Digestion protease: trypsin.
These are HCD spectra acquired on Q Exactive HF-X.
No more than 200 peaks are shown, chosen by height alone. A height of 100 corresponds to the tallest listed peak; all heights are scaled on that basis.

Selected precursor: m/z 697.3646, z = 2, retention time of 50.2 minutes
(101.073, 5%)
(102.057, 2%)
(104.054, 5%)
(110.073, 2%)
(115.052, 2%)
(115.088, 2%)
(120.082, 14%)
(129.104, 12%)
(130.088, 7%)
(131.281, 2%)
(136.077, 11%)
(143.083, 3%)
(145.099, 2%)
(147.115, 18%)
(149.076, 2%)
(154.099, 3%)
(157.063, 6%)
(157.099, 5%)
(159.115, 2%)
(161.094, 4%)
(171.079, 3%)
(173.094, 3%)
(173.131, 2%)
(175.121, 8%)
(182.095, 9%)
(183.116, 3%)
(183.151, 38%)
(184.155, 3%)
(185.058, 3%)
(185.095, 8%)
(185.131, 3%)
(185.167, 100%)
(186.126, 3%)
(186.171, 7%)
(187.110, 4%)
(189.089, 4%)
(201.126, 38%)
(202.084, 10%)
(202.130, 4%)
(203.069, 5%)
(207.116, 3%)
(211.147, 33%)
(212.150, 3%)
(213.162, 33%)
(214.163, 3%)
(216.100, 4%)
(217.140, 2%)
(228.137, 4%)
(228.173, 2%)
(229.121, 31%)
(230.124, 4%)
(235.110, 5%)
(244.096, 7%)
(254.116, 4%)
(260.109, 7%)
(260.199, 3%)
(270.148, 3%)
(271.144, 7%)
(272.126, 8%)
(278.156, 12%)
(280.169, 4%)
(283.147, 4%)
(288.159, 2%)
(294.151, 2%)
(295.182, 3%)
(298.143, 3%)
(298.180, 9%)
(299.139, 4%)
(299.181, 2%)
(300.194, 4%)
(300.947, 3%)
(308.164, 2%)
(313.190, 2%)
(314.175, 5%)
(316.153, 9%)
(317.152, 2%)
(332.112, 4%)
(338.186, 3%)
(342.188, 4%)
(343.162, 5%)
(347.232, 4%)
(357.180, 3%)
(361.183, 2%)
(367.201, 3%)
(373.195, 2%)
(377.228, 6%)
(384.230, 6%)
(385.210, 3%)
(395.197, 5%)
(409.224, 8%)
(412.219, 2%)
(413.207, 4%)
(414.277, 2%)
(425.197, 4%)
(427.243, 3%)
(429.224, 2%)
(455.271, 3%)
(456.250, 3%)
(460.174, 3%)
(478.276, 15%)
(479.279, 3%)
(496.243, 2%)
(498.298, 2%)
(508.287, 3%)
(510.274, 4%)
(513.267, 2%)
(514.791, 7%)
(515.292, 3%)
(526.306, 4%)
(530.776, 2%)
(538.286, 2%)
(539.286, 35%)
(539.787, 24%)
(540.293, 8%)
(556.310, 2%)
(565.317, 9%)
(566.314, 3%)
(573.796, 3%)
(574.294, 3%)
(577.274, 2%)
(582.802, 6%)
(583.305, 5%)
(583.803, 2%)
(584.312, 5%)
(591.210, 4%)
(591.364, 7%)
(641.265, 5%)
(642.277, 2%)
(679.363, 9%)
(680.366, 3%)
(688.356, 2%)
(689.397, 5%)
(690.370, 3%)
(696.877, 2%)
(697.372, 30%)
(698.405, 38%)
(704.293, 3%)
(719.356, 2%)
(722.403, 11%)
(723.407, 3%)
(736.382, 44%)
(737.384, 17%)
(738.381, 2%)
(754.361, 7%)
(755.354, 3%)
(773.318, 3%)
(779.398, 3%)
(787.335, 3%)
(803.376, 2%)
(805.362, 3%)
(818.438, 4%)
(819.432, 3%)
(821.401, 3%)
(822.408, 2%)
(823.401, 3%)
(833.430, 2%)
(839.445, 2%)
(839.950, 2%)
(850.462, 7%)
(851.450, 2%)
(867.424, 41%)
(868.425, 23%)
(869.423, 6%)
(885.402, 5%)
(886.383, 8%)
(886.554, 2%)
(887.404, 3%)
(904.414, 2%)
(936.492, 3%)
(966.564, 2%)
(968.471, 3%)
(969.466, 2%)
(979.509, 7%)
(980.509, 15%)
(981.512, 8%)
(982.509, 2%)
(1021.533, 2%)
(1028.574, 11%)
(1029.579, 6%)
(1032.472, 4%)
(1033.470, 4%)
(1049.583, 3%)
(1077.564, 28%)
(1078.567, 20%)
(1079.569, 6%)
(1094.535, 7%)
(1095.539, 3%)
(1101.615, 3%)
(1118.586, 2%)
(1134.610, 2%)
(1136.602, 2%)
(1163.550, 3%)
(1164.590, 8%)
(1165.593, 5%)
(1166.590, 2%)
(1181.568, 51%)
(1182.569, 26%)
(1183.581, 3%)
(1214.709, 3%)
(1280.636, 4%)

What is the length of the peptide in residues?
Its length is 12 residues.

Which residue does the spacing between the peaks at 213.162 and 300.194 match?
The gap amounts to 87.032; the matching residue is serine (S) at residue mass 87.032.

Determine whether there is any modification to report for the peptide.
No, nothing to report.

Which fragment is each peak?
147.12 y1 +K, 278.16 y2 +M, 377.23 y3 +V, 478.28 y4 +T, 591.36 y5 +L, 722.40 y6 +M, 850.46 y7 +Q, 979.51 y8 +E, 1094.54 y9 +D, 1181.57 y10 +S, 1280.64 y11 +V, 213.16 b2 +LV, 300.19 b3 +S, 803.38 b7, 129.10 y1-H2O, 130.09 y1-NH3, 833.43 y7-NH3, 1163.55 y10-H2O, 185.17 a2, 688.36 precursor-H2O++, 332.11 SDE internal, 373.20 QML internal, 460.17 SDEQ internal, 101.07 Imm-Q, 102.06 Imm-E, 104.05 Imm-M, 186.17 a2 13C, 479.28 y4 13C, 723.41 y6 13C, 1095.54 y9 13C, 1182.57 y10 13C, 1183.58 y10 13C2

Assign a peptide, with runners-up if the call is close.
LVSDEQMLTVMK, probability 0.99